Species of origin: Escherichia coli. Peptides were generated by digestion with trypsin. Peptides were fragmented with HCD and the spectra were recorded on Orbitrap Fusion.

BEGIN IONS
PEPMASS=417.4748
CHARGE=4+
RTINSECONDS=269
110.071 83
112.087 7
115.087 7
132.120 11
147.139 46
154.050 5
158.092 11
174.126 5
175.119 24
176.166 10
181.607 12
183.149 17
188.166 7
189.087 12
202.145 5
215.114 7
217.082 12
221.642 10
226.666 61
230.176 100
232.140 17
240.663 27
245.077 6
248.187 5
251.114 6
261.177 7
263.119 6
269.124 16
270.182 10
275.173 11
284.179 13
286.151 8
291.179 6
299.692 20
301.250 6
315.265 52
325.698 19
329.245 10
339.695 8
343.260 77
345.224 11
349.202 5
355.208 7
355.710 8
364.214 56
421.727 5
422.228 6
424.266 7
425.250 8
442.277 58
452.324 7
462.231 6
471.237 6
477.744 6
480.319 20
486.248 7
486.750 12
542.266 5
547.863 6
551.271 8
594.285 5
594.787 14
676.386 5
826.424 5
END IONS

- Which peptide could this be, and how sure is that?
  [TMT6plex]-IHSEEDERPIGR
How sure: very strong
Other possibilities: -

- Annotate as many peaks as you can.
  110.07	immonium H
442.28	y4
364.21	y6 2+
240.66	b2 2+
175.12	y1
299.69	y5 2+
232.14	y2
284.18	b3 2+
217.08	internal SE
189.09	internal SE-CO
345.22	y3
275.17	b3-H2O 2+
158.09	y1-NH3
221.64	y4 2+
286.15	internal ER
339.70	b4-H2O 2+
425.25	y4-NH3
486.25	y8 2+
355.21	y6-H2O 2+
112.09	immonium R-NH3
215.11	y2-NH3
424.27	y4-H2O
245.08	internal ED
291.18	y5-NH3 2+
422.23	y7 2+ 13C
421.73	y7 2+
594.29	y10 2+

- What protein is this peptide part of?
  DNA-directed RNA polymerase subunit alpha (rpoA, P0A7Z6), residues 159 to 170.

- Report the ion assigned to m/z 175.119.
  m/z 175.119 is due to y1, that is, the last residue (R), charge 1+.

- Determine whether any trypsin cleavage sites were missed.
  No, none.

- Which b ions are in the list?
  b2 and b3.